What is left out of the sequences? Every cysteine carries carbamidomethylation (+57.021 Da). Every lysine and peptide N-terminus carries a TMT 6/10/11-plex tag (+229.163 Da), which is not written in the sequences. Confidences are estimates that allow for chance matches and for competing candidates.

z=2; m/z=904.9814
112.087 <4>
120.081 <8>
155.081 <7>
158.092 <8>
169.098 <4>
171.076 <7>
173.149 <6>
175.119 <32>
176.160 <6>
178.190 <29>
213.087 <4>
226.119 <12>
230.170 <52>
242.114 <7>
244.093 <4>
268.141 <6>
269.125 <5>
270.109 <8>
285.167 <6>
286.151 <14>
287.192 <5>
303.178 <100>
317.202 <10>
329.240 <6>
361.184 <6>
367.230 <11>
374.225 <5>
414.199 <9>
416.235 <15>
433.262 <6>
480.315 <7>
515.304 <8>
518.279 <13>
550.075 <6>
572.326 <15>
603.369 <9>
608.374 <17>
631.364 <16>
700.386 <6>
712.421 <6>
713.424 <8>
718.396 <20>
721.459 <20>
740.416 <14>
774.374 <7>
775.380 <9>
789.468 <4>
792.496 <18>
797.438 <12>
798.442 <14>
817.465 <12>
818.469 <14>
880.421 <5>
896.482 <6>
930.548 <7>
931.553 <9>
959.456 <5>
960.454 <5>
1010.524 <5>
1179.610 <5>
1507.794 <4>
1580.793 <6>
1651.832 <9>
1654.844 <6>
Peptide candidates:
#1 SGSGISVISSTSVDQR (99%)
Chemical formula: C71[13C]4H130N21[15N]O29
Monoisotopic mass: 1807.9479 Da
Error: +0.2 ppm
Bond coverage: 9 of 15
Organism: Homo sapiens
Stretches of unproven order: S3-G4, S9-D14
Peak annotations: 175.119 -> y1, 303.178 -> y2, 317.202 -> b1, 374.225 -> b2, 518.279 -> b4, 631.364 -> b5, 718.396 -> b6, 817.465 -> b7, 930.548 -> b8, 158.092 -> y1-NH3, 285.167 -> y2-H2O, 286.151 -> y2-NH3, 774.374 -> y7-H2O, 700.386 -> b6-H2O, 433.262 -> a3, 603.369 -> a5, 789.468 -> a7, 112.087 -> imm R-NH3, 230.170 -> tag ion

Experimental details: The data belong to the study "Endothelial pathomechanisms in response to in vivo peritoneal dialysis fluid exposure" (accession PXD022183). Species of origin: Homo sapiens. The peptides come from proteins digested with trypsin. Fragmentation by HCD; spectra measured on Q Exactive.